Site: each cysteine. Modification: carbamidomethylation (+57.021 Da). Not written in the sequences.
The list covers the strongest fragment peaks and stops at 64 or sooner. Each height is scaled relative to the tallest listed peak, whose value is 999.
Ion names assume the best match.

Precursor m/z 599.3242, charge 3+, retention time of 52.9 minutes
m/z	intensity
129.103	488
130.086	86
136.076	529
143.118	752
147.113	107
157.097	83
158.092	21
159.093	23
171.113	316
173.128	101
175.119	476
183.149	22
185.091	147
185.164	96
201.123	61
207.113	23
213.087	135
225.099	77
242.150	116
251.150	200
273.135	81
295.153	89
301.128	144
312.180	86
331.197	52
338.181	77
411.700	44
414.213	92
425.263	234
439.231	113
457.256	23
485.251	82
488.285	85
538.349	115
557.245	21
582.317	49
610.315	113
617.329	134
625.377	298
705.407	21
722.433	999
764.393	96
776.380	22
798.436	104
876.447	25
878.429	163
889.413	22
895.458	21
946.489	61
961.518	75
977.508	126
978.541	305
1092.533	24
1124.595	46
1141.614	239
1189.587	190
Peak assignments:
y6	722.433
a2	143.118
imm Y	136.076
y1	175.119
b2	171.113
y9	978.541
y5	625.377
y10	1141.614
y3	425.263
int. LH	251.150
int. PS	185.091
int. HY	301.128
b3	242.150
y4	538.349
int. SI-CO	173.128
int. YLH	414.213
y2-NH3	295.153
y2	312.180
int. PS-CO	157.097
int. AYLH	485.251
int. HY-CO	273.135
y9-NH3	961.518
int. SI	201.123
b9	946.489
y10-NH3	1124.595
y6-NH3	705.407
y1-NH3	158.092
Rank 1: GLAYLHYGAQPSIIHR
ID confidence: 0.99
Modifications: none; Chemical formula: C83H126N24O21; Theoretical neutral mass: 1794.9529 Da; Explained intensity: 69%; Bonds covered: 11 of 15; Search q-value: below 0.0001; From protein: Probable LRR receptor-like serine/threonine-protein kinase RKF3 (RKF3, P93050); Observed mass: 1794.951 Da; Residues whose order the peaks leave open: G1-L2, Y4-H6, G8-A9

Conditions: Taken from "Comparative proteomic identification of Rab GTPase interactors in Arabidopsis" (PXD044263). The sample derives from Arabidopsis thaliana. Digestion: trypsin. The measurements were made on Q Exactive.